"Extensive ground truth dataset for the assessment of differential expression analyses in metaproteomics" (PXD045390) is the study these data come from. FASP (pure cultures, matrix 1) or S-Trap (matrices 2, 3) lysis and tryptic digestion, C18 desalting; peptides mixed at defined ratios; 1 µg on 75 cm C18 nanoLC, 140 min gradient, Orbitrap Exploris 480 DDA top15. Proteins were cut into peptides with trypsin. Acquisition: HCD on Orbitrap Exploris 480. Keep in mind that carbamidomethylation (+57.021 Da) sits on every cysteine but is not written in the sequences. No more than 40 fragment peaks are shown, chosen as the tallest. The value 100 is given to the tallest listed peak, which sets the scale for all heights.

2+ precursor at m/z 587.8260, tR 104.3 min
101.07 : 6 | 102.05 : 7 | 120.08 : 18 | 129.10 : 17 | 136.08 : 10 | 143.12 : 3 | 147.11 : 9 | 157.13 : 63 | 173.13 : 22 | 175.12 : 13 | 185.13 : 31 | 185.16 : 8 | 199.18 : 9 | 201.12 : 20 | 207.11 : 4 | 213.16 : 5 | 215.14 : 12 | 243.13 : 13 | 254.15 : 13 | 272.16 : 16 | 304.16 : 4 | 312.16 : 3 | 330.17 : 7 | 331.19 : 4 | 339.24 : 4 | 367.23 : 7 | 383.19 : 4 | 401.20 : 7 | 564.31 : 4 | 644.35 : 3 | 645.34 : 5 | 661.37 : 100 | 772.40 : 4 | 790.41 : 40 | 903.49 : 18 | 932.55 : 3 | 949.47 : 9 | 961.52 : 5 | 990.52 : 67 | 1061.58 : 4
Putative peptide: ALSLEPFLER, 0.99
Formula: C54H87N13O16
Error: -1.6 ppm
Matched intensity: 81%
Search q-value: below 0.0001
Precursor neutral mass: 1173.637 Da
Order not shown by the fragments: A1-L2, F7-L8
Fragment annotation: {"y1": 175.12, "y2": 304.16, "y4": 564.31, "y5": 661.37, "y5²⁺": 331.19, "y6": 790.41, "y7": 903.49, "y8": 990.52, "b2": 185.13, "b3": 272.16, "y6-H2O": 772.40, "b3-H2O": 254.15, "b4-H2O": 367.23, "a2": 157.13, "LS-CO internal": 173.13, "LS internal": 201.12, "LE-CO internal": 215.14, "LE internal": 243.13, "SLE-H2O internal": 312.16, "SLE internal": 330.17, "Imm-E": 102.05, "Imm-F": 120.08}